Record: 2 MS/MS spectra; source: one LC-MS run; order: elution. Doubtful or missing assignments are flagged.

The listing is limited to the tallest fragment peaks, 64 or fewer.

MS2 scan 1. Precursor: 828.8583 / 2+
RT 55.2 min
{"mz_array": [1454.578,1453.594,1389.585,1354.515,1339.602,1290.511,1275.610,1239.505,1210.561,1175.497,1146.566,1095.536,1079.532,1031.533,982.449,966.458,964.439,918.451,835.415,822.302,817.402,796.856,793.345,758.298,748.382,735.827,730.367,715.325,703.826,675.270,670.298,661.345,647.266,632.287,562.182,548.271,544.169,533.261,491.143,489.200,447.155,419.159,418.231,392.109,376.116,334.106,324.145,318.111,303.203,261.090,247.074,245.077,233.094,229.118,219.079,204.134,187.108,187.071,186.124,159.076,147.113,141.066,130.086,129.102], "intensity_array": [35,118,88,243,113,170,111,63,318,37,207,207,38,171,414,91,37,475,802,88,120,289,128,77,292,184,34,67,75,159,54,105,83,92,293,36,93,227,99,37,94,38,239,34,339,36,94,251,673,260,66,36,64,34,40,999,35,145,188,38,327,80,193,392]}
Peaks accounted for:
* 147.113 = y1
* 204.134 = y2
* 303.203 = y3
* 418.231 = y4
* 533.261 = y5
* 661.345 = y6
* 748.382 = y7
* 835.415 = y8
* 982.449 = y9
* 1095.536 = y10
* 548.271 = y10^2+
* 1210.561 = y11
* 1339.602 = y12
* 670.298 = y12^2+
* 735.827 = y13^2+
* 793.345 = y14^2+
* 187.071 = b2
* 318.111 = b3
* 447.155 = b4
* 562.182 = b5
* 675.270 = b6
* 822.302 = b7
* 1354.515 = b12
* 1453.594 = b13
* 129.102 = y1-18
* 130.086 = y1-17
* 186.124 = y2-18
* 187.108 = y2-17
* 730.367 = y7-18
* 817.402 = y8-18
* 918.451 = y9-64
* 964.439 = y9-18
* 1031.533 = y10-64
* 1146.566 = y11-64
* 1275.610 = y12-64
* 703.826 = y13-64^2+
* 544.169 = b5-18
* 758.298 = b7-64
* 1175.497 = b11-64
* 1290.511 = b12-64
* 1389.585 = b13-64
* 159.076 = a2
* 419.159 = a4
* 647.266 = a6
* 796.856 = precursor-64^2+
* 219.079 = int(DM-28)
* 229.118 = int(DL)
* 233.094 = int(ME-28)
* 245.077 = int(ED)
* 247.074 = int(DM)
* 261.090 = int(ME)
* 376.116 = int(DME)
* 489.200 = int(MEDL)
* 491.143 = int(DMED)
Candidate: ADMEDLM[Oxidation]SSKDDVGK
P(correct): 0.99
Theoretical neutral mass: 1655.7019 Da
Mass error: +0.1 ppm
Backbone bonds with an ion: 14 of 14
Taxon: Mus musculus
Neutral mass: 1655.702 Da

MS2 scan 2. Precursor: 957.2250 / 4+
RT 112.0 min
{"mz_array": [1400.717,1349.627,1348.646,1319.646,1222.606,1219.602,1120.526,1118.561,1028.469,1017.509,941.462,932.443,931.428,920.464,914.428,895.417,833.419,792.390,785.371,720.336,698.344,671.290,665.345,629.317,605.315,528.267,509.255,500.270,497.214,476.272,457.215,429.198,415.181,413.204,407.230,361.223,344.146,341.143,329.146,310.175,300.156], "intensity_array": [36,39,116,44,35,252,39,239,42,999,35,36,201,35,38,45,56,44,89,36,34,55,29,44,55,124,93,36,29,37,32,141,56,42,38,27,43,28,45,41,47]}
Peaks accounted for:
* 920.464 = y8
* 1017.509 = y9
* 509.255 = y9^2+
* 941.462 = y16^2+
* 1118.561 = y19^2+
* 1120.526 = b10
* 1348.646 = b12
* 500.270 = y9-18^2+
* 932.443 = y16-18^2+
Candidate: FLPGDSFLNEDLNQLIKRYC[Carbamidomethyl]NEAAPETPLDFAK
P(correct): 0.60
Neutral mass: 3824.871 Da

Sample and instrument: The specimen is from Mus musculus. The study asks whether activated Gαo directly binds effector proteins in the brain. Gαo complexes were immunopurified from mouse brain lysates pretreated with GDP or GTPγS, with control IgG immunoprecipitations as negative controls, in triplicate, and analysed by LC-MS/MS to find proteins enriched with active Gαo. Sample details: material: whole brain lysate immunoprecipitate; treatment: anti-Gαo IP, GTPγS; dose: 100 µM nucleotide; extract: gel plug in-gel tryptic digest. Cleaved with trypsin. Instrument used: Q Exactive Plus.